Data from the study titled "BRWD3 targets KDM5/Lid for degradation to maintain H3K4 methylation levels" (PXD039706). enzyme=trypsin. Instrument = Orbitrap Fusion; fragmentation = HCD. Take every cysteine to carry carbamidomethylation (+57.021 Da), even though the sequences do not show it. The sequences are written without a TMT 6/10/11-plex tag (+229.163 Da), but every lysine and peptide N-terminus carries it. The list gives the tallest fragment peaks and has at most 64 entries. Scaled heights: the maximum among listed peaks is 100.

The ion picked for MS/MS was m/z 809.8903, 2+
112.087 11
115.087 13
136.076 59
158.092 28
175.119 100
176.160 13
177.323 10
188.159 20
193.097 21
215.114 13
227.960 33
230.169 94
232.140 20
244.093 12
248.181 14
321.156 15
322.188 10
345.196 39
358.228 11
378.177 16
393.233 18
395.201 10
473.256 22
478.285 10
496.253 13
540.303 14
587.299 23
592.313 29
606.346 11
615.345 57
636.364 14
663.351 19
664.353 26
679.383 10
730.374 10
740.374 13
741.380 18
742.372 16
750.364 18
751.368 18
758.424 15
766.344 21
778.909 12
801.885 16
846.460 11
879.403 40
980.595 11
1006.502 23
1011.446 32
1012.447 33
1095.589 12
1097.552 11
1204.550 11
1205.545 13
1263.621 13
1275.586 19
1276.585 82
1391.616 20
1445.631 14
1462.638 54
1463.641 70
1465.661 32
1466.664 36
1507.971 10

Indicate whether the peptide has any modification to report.
No, none.

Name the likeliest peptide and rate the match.
DAGNYEMITGYR (prob. 99%)

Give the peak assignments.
[(112.087, "imm(R-17)"), (136.076, "imm(Y)"), (158.092, "y1-17"), (175.119, "y1"), (230.169, "cleaved tag"), (321.156, "y2-17"), (345.196, "b1"), (378.177, "y3-17"), (395.201, "y3"), (473.256, "b3"), (496.253, "y4"), (587.299, "b4"), (592.313, "y5-17"), (740.374, "y6"), (750.364, "b5"), (879.403, "b6")]

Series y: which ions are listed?
y1, y3, y4 and y6.

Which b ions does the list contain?
b1, b3, b4, b5 and b6.

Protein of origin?
Glutamate dehydrogenase, mitochondrial (Gdh, P54385), residues 116 to 127.